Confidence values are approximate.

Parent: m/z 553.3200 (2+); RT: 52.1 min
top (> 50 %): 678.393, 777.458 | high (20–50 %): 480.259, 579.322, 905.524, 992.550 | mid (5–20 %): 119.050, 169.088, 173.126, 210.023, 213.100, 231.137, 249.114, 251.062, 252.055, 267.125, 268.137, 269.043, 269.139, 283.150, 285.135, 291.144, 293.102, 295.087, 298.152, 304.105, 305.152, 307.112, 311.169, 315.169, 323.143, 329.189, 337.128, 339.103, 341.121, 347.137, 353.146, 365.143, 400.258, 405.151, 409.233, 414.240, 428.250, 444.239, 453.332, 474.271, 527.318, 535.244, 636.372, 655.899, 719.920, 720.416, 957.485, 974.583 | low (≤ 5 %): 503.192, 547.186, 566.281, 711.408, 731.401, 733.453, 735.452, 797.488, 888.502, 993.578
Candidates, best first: {"ISQVVVASFR": "confident, 99%"}
Calculated mass: 1104.6291 Da | Precursor error: -3.3 ppm | Cleavages seen: 6 of 9 | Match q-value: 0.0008 | Protein: Protein NRT1/ PTR FAMILY 8.3 (NPF8.3, P46032) | Position in protein: 266-275 | Measured neutral mass: 1104.625 Da | Order taken from the database: A7-R10
Peak annotations: 173.126 (a2), 311.169 (b3-H2O), 400.258 (a4), 428.250 (b4), 480.259 (y4), 527.318 (b5), 579.322 (y5), 678.393 (y6), 777.458 (y7), 888.502 (y8-NH3), 905.524 (y8), 992.550 (y9)

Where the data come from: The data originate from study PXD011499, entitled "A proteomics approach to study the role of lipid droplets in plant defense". The analysed material came from Arabidopsis thaliana. Sample conditions: material: leaf lipid droplets. The sample was digested using trypsin. Acquisition was done on TripleTOF 5600.